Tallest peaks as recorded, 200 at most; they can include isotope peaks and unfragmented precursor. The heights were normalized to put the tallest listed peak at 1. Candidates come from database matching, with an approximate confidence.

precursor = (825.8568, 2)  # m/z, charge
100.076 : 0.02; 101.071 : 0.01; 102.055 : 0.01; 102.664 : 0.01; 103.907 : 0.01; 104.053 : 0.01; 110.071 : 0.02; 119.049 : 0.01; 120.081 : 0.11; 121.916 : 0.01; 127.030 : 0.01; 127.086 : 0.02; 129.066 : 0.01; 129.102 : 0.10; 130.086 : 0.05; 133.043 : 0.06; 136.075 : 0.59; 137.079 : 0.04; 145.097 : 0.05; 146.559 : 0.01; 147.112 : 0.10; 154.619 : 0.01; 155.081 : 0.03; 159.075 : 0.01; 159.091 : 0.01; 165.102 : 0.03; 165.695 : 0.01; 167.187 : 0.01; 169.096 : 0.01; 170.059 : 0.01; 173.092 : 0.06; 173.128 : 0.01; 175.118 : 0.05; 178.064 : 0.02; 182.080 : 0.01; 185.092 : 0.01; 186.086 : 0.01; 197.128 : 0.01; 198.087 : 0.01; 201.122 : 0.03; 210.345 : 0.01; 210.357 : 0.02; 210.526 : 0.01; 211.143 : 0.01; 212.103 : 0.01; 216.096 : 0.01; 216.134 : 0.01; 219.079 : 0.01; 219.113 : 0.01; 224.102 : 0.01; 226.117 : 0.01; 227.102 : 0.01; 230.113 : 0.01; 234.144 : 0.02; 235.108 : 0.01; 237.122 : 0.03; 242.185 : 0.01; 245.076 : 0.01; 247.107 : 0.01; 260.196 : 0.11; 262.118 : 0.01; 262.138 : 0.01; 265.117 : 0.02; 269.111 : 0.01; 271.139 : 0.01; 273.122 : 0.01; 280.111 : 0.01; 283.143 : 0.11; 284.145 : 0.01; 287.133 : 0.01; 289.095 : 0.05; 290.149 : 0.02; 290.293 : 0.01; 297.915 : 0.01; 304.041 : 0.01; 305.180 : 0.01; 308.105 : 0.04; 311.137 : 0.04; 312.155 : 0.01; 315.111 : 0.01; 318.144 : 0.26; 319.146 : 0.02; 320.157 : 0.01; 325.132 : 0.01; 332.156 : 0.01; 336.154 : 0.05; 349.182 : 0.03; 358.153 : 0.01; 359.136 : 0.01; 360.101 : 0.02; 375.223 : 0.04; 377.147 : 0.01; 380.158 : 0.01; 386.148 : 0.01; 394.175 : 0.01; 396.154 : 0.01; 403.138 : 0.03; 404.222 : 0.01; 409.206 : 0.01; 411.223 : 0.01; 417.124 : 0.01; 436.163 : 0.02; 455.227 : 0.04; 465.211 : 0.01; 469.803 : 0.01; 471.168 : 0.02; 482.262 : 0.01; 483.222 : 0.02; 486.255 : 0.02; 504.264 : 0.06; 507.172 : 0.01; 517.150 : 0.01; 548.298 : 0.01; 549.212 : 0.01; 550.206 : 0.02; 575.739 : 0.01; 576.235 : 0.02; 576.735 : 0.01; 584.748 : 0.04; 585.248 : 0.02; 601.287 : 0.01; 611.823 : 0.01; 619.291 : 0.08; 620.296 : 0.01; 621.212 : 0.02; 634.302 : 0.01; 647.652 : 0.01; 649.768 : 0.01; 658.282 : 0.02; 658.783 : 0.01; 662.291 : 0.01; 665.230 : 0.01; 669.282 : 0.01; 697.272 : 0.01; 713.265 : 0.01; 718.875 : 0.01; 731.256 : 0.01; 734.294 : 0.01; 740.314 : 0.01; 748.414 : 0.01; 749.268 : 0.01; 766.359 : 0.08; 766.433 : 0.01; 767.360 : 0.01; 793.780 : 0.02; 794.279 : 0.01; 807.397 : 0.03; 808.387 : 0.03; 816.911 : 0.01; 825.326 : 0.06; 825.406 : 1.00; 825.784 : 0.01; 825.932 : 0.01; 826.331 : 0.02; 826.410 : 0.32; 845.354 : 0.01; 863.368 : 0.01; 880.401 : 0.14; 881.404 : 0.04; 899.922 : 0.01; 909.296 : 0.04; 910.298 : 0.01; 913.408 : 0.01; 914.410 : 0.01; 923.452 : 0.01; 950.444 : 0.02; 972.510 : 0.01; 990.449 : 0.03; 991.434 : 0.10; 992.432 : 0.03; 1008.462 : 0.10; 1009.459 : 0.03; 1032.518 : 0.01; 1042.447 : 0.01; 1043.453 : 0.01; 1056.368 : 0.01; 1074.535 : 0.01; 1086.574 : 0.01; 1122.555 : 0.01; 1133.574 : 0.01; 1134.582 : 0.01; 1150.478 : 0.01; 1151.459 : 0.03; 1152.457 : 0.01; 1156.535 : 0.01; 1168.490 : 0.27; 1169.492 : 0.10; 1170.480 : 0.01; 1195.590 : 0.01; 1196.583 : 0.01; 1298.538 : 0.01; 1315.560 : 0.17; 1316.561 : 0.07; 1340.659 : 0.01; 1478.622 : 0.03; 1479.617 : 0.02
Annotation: [(101.071, "imm Q"), (102.055, "imm E"), (120.081, "imm F"), (129.102, "y1-18"), (130.086, "y1-17"), (133.043, "imm C(cam)"), (136.075, "imm Y"), (137.079, "imm Y isotope"), (145.097, "a2"), (147.112, "y1"), (155.081, "b2-18"), (173.092, "b2"), (237.122, "internal-TY-28"), (242.185, "y2-18"), (245.076, "internal-DE"), (247.107, "internal-TY-18"), (260.196, "y2"), (262.118, "internal-NF"), (265.117, "internal-TY"), (280.111, "internal-FC[+57.0215]-28"), (283.143, "internal-YF-28"), (284.145, "internal-YF-28 isotope"), (289.095, "internal-C[+57.0215]Q"), (308.105, "internal-FC[+57.0215]"), (311.137, "internal-YF"), (318.144, "b3-18"), (319.146, "b3-18 isotope"), (336.154, "b3"), (360.101, "internal-DED"), (375.223, "y3"), (377.147, "internal-NFD"), (403.138, "internal-C[+57.0215]QN"), (436.163, "internal-FC[+57.0215]Q"), (455.227, "a4"), (465.211, "b4-18"), (471.168, "internal-YFC[+57.0215]"), (483.222, "b4"), (486.255, "y4-18"), (504.264, "y4"), (507.172, "internal-FDED"), (550.206, "internal-FC[+57.0215]QN"), (575.739, "y9-18^2+"), (576.235, "y9-17^2+"), (576.735, "y9-17^2+ isotope"), (584.748, "y9^2+"), (585.248, "y9^2+ isotope"), (601.287, "y5-18"), (619.291, "y5"), (620.296, "y5 isotope"), (649.768, "y10-17^2+"), (658.282, "y10^2+"), (658.783, "y10^2+ isotope"), (766.359, "y6"), (767.360, "y6 isotope"), (863.368, "y7-17"), (880.401, "y7"), (881.404, "y7 isotope"), (990.449, "y8-18"), (991.434, "y8-17"), (992.432, "y8-17 isotope"), (1008.462, "y8"), (1009.459, "y8 isotope"), (1150.478, "y9-18"), (1151.459, "y9-17"), (1152.457, "y9-17 isotope"), (1168.490, "y9"), (1169.492, "y9 isotope"), (1298.538, "y10-17"), (1315.560, "y10"), (1316.561, "y10 isotope"), (1478.622, "y11"), (1479.617, "y11 isotope")]
Peptide: ATYFC[+57.0215]QNFDEDIK (prob. 99%)
Modifications: carbamidomethylation on C5
Elemental formula: C73H103N17O25S
Monoisotopic mass: 1649.7032 Da
Precursor error: -2.5 ppm
Explained intensity: 58%
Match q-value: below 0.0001
From protein: glutathione transferase (LOC116306842, A0A6P8IZ88)
Position in protein: 115-127

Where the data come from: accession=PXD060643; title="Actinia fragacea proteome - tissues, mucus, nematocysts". Sample organism: Actinia fragacea. Recorded for this sample: material: nematocysts; extract: SDT buffer protein extract, trypsin digest. Enzymatic digestion was performed using trypsin. Measured on Q Exactive HF.